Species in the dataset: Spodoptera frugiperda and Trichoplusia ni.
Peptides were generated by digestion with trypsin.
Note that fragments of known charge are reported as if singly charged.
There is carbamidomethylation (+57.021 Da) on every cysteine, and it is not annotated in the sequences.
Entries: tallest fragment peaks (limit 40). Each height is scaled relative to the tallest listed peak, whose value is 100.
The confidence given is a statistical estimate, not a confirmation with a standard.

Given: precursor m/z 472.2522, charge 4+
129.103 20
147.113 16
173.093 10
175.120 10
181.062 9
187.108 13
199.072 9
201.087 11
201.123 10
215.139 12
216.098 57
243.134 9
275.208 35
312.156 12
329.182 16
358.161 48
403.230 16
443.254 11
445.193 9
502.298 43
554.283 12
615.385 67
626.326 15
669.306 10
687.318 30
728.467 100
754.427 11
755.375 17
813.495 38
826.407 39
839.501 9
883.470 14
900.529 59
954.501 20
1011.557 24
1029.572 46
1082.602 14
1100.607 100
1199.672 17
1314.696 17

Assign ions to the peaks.
y1 +K	147.11
y2 +K	275.21
y7	813.50
y8 +S	900.53
y9 +E	1029.57
y10 +A	1100.61
y11 +V	1199.67
y12 +D	1314.70
b2 +IE	243.13
b3 +D	358.16
b6 +LTD	687.32
y1-H2O	129.10
y3-NH3++	187.11
y9-H2O	1011.56
y10-H2O	1082.60
b5-H2O	554.28
b6-H2O	669.31
a2	215.14
int(AE-CO)	173.09
int(AE)	201.09
int(DLTD)	445.19

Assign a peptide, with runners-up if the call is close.
IEDLTDVAESPLRGDKK [99%]

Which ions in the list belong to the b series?
b2, b3 and b6.

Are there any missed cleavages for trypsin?
Missed sites: 2, after R13 and K16.

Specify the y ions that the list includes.
y1, y2, y7, y8, y9, y10, y11 and y12.

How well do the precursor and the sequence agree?
Calculated m/z: 472.2521; error: +0.2 ppm.